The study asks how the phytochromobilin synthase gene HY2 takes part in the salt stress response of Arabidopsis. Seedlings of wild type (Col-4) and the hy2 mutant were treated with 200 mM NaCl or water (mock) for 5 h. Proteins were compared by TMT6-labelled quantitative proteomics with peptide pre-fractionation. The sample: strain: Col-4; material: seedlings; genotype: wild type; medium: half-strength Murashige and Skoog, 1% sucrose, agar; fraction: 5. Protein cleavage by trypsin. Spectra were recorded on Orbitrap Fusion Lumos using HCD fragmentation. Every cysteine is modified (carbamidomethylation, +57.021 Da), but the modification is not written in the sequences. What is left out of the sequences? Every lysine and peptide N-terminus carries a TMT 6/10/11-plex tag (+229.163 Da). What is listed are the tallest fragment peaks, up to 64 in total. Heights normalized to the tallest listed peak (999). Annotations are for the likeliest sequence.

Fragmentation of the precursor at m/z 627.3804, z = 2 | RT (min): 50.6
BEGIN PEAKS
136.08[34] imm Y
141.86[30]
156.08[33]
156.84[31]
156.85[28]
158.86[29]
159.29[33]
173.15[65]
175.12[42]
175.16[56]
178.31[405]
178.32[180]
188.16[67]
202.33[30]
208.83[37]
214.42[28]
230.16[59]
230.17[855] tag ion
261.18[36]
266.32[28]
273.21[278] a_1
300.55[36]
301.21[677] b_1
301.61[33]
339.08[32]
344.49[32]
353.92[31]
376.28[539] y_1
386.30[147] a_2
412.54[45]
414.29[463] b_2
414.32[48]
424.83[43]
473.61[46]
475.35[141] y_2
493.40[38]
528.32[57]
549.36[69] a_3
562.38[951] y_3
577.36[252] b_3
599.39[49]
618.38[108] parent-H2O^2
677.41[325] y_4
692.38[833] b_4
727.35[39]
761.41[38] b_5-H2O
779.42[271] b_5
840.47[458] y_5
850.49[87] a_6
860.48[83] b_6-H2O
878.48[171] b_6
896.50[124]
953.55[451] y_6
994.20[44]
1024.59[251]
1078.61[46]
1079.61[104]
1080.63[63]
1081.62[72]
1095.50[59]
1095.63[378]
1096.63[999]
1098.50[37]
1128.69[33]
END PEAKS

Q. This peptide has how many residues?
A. Residues: 7.

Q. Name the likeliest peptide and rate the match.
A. ALYDSVK - 0.99

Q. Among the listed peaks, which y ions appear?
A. y1, y2, y3, y4, y5 and y6.

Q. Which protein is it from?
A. ATP phosphoribosyltransferase 1, chloroplastic (HISN1A, Q9S762), residues 370 to 376 (shared; other genes: 2).

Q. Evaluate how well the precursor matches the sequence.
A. Error in ppm: +2.4 (calculated m/z 627.3789).